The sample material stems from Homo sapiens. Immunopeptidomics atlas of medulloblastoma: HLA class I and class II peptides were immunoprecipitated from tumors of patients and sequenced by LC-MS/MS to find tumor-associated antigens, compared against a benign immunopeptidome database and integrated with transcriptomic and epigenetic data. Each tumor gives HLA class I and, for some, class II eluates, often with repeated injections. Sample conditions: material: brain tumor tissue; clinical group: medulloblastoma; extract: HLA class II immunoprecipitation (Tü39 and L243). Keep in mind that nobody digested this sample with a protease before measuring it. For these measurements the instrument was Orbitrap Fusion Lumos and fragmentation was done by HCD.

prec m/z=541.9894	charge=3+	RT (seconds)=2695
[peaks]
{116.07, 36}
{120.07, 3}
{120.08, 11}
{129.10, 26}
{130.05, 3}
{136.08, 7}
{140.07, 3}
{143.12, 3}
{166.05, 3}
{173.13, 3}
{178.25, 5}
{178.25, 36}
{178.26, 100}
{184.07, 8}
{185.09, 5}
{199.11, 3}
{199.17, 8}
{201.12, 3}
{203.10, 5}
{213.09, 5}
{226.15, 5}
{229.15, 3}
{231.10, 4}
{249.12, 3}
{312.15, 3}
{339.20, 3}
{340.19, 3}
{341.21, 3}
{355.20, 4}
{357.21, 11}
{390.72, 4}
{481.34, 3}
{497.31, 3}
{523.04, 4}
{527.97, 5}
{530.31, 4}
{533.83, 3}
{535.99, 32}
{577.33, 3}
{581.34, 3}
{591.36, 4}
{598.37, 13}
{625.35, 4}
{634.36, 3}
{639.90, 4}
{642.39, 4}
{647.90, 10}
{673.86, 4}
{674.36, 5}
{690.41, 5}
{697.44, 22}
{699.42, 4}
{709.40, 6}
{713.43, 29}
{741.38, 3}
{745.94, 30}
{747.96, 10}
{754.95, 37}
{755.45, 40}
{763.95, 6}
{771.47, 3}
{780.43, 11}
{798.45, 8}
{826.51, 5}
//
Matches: {"ETVLRQAIAERIKP": "very strong"}
Calculated monoisotopic mass: 1622.9468 Da | Precursor mass error: -0.3 ppm | Bonds covered: 9 of 13 | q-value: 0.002 | Source protein: Elongation factor 2 (EEF2, P13639) | Organism: Homo sapiens | Precursor neutral mass: 1622.946 Da
Peak identities: 116.07 y1, 642.39 y5, 713.43 y6, 826.51 y7, 591.36 y10^2+, 647.90 y11^2+, 697.44 y12^2+, 747.96 y13^2+, 231.10 b2, 798.45 b7, 634.36 b11^2+, 754.95 b13^2+, 226.15 y2-H2O, 213.09 b2-H2O, 312.15 b3-H2O, 581.34 b5-H2O, 709.40 b6-H2O, 355.20 b6-H2O^2+, 780.43 b7-H2O, 390.72 b7-H2O^2+, 745.94 b13-H2O^2+, 203.10 a2, 535.99 precursor-H2O^3+, 173.13 int(TV-CO), 201.12 int(TV), 755.45 b13^2+ isotope